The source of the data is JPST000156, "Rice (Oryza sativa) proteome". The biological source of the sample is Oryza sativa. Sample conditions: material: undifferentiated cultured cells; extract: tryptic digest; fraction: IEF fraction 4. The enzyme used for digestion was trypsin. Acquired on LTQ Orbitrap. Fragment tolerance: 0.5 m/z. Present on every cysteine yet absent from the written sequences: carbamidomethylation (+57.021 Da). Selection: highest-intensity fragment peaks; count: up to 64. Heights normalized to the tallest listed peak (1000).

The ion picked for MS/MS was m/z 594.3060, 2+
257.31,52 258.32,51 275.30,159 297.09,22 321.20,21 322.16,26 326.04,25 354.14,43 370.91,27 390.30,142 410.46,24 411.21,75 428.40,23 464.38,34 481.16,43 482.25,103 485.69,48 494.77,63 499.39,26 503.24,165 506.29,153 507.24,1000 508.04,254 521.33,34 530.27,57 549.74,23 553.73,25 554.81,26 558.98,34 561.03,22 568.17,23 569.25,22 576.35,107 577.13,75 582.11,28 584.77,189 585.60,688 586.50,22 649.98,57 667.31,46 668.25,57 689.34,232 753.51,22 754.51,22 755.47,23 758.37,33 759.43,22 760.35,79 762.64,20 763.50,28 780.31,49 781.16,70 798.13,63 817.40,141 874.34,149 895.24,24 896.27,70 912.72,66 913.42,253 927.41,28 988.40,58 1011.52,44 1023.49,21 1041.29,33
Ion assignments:
y2 275.30
b4-17 297.09
b5-17 354.14
y3 390.30
b6-17 411.21
b7-18 481.16
b7-17 482.25
y4 503.24
y11(2+) 530.27
b8-18 568.17
prec-18(2+) 585.60
b9-18 667.31
b9-17 668.25
y6 689.34
y7 760.35
b10-18 780.31
y8 817.40
y9 874.34
b11 913.42
y10 988.40
b12-18 1023.49
Likeliest peptide: AGANGGASVLDQK
Reliability: 99%
Intensity explained: 46%
Cleavages seen: 9 of 12
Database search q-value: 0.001
Protein: OSJNba0093F12.14 protein (Os04g0598000, A3AX12)
Organism: Oryza sativa
Observed mass: 1186.597 Da
Order not shown by the fragments: A1-G2, S8-V9, Q12-K13